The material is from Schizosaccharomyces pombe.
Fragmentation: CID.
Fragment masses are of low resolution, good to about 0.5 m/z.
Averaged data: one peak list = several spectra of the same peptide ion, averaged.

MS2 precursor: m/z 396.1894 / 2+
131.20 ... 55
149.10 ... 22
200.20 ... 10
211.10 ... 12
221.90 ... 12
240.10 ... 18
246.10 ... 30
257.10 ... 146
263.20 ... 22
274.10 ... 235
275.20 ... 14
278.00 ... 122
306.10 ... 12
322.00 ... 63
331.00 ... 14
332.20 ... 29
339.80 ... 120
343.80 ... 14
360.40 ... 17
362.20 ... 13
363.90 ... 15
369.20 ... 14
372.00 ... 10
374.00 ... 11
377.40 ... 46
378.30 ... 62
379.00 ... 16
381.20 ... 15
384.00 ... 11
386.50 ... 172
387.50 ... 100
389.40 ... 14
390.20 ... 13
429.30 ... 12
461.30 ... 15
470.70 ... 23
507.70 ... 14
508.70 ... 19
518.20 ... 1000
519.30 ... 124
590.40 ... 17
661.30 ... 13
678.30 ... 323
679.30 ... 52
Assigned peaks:
m/z 246.10: a2
m/z 257.10: b2-NH3
m/z 274.10: b2
m/z 332.20: y3
m/z 339.80: y6++
m/z 518.20: y5
m/z 519.30: y5 isotope
m/z 678.30: y6
m/z 679.30: y6 isotope
Proposed peptides:
- IC(+57.02)GENAK 98%
Mods: carbamidomethylation on C2
Formula: C31H54N10O12S
Theoretical neutral mass: 790.3643 Da
Explained intensity: 67%
Cleavages seen: 3 of 6
Residues the ladder does not order: G3-E4, N5-K7